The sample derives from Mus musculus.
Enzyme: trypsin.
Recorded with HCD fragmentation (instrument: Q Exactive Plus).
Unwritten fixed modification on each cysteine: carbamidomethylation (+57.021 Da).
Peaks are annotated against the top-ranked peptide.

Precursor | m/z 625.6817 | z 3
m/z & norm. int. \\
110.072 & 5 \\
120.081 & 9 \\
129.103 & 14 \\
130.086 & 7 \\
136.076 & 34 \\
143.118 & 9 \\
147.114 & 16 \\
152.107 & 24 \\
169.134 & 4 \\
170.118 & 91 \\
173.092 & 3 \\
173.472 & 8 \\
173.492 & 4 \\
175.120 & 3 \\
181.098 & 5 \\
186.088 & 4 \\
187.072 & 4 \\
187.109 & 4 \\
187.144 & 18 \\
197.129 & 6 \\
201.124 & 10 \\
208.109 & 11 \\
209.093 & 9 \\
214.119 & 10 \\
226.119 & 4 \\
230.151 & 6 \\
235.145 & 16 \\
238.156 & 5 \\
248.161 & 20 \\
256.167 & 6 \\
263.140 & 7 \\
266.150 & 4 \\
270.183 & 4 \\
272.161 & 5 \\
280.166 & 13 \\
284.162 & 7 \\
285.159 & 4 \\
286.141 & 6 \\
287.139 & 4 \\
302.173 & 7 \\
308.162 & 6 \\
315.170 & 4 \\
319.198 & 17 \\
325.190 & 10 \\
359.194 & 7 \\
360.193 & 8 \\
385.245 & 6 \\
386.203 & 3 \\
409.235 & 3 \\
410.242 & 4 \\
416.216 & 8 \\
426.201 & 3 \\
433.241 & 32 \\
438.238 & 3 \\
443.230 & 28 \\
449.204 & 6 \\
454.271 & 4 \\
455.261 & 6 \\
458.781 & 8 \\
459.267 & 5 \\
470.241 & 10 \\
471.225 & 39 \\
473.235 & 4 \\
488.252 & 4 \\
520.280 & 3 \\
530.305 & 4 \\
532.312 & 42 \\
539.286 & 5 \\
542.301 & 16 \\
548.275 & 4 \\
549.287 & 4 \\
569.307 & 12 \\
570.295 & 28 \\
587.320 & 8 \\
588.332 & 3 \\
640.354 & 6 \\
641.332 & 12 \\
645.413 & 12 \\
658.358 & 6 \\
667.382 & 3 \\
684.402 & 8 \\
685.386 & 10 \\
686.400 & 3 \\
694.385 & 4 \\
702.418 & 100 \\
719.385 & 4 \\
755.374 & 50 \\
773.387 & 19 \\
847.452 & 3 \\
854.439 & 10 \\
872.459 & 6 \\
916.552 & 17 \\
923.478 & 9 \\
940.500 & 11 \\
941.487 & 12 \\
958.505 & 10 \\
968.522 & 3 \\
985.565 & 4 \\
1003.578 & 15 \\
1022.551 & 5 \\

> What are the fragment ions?
147.114 y1 +K | 248.161 y2 +T | 319.198 y3 +A | 433.241 y4 +N | 532.312 y5 +V | 702.418 y7 +GI | 916.552 y8 +K(hib) | 458.781 y8^2+ | 1003.578 y9 +S | 226.119 b2 +QP | 325.190 b3 +V | 488.252 b4 +Y | 587.320 b5 +V | 658.358 b6 +A | 773.387 b7 +D | 872.459 b8 +V | 129.103 y1-18 | 130.086 y1-17 | 230.151 y2-18 | 302.173 y3-17 | 416.216 y4-17 | 684.402 y7-18 | 685.386 y7-17 | 985.565 y9-18 | 208.109 b2-18 | 209.093 b2-17 | 308.162 b3-17 | 470.241 b4-18 | 471.225 b4-17 | 569.307 b5-18 | 570.295 b5-17 | 640.354 b6-18 | 641.332 b6-17 | 755.374 b7-18 | 854.439 b8-18 | 169.134 internal PV-28 | 173.092 internal AT | 186.088 internal NA | 187.072 internal AD | 187.109 internal VS | 197.129 internal PV | 214.119 internal VN | 235.145 internal VY-28 | 263.140 internal VY | 270.183 internal GIV | 272.161 internal K(hib)G | 285.159 internal VNA | 286.141 internal VAD | 359.194 internal SK(hib)G | 360.193 internal PVY | 385.245 internal K(hib)GI | 386.203 internal VNAT | 449.204 internal YVAD | 136.076 Y immonium

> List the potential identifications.
1. QPVYVADVSK(hib)GIVNATK, probability 0.90

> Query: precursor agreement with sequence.
Error in ppm: +4.4 (calculated m/z 625.6789).

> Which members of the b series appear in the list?
b2, b3, b4, b5, b6, b7 and b8.

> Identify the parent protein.
NADH dehydrogenase [ubiquinone] 1 alpha subcomplex subunit 9, mitochondrial (Ndufa9, Q9DC69), residues 238 to 254.

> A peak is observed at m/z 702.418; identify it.
Ion y7 is the peak at m/z 702.418: the last 7 residues (GIVNATK), charge 1+.